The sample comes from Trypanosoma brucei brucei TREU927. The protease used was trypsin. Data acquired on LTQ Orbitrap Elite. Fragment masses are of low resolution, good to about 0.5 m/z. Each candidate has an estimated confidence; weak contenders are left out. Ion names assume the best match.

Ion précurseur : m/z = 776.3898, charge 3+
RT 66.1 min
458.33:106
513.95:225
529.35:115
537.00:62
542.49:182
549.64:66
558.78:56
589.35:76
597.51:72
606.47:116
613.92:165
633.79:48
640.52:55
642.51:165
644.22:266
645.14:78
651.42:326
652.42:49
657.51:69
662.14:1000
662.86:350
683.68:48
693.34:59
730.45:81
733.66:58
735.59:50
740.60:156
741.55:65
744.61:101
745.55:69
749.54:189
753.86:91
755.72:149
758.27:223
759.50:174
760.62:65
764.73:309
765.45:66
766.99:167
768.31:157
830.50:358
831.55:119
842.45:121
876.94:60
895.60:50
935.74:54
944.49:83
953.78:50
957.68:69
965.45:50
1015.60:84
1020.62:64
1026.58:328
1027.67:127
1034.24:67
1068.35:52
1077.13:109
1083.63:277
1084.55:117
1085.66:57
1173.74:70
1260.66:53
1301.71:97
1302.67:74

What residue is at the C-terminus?
Arginine, i.e. R.

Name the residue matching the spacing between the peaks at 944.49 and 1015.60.
The peaks are 71.11 apart, matching alanine (A) with residue mass 71.04.

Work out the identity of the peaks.
458.33 y4, 529.35 y5 +A, 830.50 y7 +WD, 1026.58 y9 +PV, 513.95 y9²⁺, 1083.63 y10 +G, 542.49 y10²⁺, 606.47 y11²⁺ +Q, 758.27 b7, 944.49 b8 +W, 1015.60 b9 +A, 558.78 b10²⁺ +T, 1301.71 b12 +QG, 651.42 b12²⁺, 749.54 b14²⁺ +PV, 842.45 b15²⁺ +W, 1020.62 b19²⁺, 1077.13 b20²⁺ +I, 613.92 b11-H2O²⁺, 642.51 b12-H2O²⁺, 740.60 b14-H2O²⁺, 831.55 y7 13C, 1084.55 y10 13C, 1302.67 b12 13C

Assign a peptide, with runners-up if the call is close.
1. SGEHSLFWATQGPVWDAGLIR: near certain, 99%

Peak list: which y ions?
y4, y5, y7, y9, y10 and y11.

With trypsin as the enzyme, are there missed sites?
None.

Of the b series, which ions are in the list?
b7, b8, b9, b10, b12, b14, b15, b19 and b20.

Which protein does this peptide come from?
Uncharacterized protein (Tb08.28A12.210, Q57WL1), residues 498 to 518 (shared; other genes: 1).